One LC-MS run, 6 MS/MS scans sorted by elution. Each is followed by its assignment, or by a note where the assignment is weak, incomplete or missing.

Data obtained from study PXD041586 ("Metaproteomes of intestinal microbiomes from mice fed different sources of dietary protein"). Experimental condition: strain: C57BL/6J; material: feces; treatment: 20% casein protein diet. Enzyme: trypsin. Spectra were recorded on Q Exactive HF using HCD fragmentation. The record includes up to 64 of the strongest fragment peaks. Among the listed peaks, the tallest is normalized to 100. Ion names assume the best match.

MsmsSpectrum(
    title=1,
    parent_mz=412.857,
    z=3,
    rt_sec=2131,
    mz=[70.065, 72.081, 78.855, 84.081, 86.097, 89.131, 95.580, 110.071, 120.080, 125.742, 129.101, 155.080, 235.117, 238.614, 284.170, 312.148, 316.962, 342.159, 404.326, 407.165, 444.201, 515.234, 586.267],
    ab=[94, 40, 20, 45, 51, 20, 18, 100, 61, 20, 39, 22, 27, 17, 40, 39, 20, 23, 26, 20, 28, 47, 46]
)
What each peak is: 70.065: imm(P), 84.081: imm(K-NH3), 110.071: imm(H), 120.080: imm(F), 129.101: y1-H2O+, 155.080: GP internal, 235.117: PH internal, 284.170: y2+, 407.165: b4+, 444.201: y3+, 515.234: y4+, 586.267: y5+
Candidate: DPHGPFAAC[Carbamidomethyl]HK
Match probability: 0.95
Mods: carbamidomethylation on C9
Calculated monoisotopic mass: 1235.5506 Da
Precursor neutral mass: 1235.549 Da
Order not fixed by the main ion series: D1-G4, P5-F6, H10-K11

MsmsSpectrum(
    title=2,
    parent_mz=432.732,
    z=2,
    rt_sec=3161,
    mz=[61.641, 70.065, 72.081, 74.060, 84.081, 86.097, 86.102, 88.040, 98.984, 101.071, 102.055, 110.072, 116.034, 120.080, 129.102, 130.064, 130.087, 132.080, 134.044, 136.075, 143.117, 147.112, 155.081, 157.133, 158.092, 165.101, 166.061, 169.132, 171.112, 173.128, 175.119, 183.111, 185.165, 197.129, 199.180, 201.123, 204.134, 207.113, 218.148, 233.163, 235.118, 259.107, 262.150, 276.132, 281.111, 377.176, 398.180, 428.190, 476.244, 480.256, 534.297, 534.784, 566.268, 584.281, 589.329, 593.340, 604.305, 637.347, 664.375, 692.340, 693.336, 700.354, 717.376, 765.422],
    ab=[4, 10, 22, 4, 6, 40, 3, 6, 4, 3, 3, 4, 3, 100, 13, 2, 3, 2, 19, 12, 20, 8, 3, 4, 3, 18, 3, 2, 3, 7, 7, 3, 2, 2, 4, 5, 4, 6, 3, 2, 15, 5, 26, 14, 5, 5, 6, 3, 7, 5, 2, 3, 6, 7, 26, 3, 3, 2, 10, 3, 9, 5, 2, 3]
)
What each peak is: 72.081: imm(V), 86.097: imm(L/I), 88.040: imm(D), 101.071: imm(Q), 120.080: imm(F), 158.092: y1-NH3+, 175.119: y1+, 259.107: b2-NH3+, 262.150: y2+, 276.132: b2+, 377.176: y3+, 476.244: y4+, 589.329: y5+, 700.354: y6-NH3+
Candidate: FQLVDSR
Match probability: 0.95
Mods: none
Calculated monoisotopic mass: 863.4501 Da
Precursor neutral mass: 863.449 Da
Order not fixed by the main ion series: F1-Q2

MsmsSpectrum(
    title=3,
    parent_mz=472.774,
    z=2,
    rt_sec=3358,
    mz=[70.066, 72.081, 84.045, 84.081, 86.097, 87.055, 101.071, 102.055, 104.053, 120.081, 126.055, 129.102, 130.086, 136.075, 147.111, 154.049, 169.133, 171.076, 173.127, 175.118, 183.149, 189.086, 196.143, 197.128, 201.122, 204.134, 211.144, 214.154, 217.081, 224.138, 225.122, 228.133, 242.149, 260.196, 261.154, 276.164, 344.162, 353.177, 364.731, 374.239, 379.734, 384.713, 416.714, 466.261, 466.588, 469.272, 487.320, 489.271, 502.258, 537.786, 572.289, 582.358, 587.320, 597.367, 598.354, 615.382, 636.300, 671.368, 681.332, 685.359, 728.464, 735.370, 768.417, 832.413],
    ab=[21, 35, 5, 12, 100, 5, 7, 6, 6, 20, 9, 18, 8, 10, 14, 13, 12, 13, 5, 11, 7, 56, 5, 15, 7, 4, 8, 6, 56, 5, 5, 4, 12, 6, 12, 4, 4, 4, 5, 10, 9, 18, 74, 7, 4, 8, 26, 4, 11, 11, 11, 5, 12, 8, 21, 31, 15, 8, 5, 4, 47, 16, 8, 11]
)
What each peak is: none made
Candidate: no peptide assigned
Precursor neutral mass: 943.533 Da

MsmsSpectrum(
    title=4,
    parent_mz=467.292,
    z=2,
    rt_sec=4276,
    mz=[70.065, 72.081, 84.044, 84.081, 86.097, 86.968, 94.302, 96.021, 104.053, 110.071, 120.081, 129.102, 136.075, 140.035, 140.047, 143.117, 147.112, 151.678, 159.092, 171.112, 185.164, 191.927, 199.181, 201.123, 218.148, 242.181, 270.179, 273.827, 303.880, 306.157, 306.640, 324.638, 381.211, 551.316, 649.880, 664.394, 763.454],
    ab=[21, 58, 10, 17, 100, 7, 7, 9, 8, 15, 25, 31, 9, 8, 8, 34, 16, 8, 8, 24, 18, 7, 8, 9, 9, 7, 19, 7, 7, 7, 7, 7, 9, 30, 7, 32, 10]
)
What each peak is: 72.081: imm(V), 84.081: imm(K-NH3), 86.097: imm(L/I), 129.102: y1-H2O+, 136.075: imm(Y), 143.117: a2+, 147.112: y1+, 171.112: b2+, 201.123: y2-NH3+, 218.148: y2+, 270.179: b3+, 381.211: y3+, 551.316: y5+, 664.394: y6+
Candidate: GLVLGIYAK
Match probability: 0.90
Mods: none
Calculated monoisotopic mass: 932.5695 Da
Precursor neutral mass: 932.569 Da
Order not fixed by the main ion series: G1-L2, G5-I6

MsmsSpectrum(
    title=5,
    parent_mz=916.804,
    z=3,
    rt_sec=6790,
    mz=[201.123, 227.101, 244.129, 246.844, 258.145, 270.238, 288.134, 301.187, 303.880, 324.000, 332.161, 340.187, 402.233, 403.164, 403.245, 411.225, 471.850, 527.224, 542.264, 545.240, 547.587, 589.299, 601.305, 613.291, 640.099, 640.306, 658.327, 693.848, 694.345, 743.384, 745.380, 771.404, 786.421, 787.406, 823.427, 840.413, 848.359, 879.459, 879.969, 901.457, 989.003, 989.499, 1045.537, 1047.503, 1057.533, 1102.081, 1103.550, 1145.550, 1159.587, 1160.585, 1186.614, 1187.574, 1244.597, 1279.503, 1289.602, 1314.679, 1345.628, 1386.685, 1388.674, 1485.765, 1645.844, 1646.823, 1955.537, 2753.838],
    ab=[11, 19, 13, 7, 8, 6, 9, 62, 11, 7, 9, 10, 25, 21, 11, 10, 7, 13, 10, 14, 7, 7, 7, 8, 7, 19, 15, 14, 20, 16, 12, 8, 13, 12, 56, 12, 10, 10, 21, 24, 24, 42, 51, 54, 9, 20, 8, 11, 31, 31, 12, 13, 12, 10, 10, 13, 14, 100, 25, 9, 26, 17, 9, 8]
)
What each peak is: none made
Candidate: not identified
Precursor neutral mass: 2747.390 Da

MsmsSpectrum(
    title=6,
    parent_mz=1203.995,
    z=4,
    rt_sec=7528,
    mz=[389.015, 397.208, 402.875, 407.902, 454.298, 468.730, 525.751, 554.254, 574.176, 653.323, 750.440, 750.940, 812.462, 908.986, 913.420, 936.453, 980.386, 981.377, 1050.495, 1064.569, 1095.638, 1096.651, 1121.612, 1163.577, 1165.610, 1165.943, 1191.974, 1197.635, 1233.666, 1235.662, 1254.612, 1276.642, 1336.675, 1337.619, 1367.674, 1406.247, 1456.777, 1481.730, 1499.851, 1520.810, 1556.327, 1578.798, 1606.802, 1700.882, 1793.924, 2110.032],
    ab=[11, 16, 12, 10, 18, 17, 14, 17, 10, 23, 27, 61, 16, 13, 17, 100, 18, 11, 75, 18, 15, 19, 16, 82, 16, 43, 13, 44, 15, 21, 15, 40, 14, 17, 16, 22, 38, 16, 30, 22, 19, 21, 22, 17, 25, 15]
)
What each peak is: none made
Candidate: no confident match
Precursor neutral mass: 4811.951 Da